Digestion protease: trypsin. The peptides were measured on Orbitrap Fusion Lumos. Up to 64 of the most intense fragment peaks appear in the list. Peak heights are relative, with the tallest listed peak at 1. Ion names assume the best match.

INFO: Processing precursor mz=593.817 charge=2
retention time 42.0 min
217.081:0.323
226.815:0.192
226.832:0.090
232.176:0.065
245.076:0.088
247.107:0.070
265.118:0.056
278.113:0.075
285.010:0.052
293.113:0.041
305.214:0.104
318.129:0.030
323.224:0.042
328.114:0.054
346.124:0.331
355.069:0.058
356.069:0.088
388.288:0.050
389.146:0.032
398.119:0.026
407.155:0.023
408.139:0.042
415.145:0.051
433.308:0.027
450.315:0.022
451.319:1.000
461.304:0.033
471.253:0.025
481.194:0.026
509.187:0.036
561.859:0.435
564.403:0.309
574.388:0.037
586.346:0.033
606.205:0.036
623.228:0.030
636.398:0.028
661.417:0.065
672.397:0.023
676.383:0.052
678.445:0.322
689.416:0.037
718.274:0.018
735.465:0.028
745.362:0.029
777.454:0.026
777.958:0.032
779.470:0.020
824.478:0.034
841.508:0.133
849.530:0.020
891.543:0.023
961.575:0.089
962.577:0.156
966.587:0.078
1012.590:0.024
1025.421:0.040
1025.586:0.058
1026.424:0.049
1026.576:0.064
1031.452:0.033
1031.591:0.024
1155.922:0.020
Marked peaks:
  217.081 b(2)
  245.076 int DE
  265.118 int EY-CO
  278.113 int YN
  293.113 int EY
  305.214 cleaved tag
  318.129 a(3)
  328.114 b(3)-H2O
  346.124 b(3)
  389.146 int EYN-H2O
  407.155 int EYN
  408.139 int DEY
  433.308 y(1)-H2O
  451.319 y(1)
  481.194 a(4)
  509.187 b(4)
  564.403 y(2)
  606.205 b(5)-NH3
  623.228 b(5)
  661.417 y(3)-NH3
  678.445 y(3)
  824.478 y(4)-NH3
  841.508 y(4)
Top candidate: TDEYNIK[+304.2071], high
Monoisotopic mass: 1185.6202 Da | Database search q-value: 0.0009 | Precursor neutral mass: 1185.619 Da | Order not shown by the fragments: T1-D2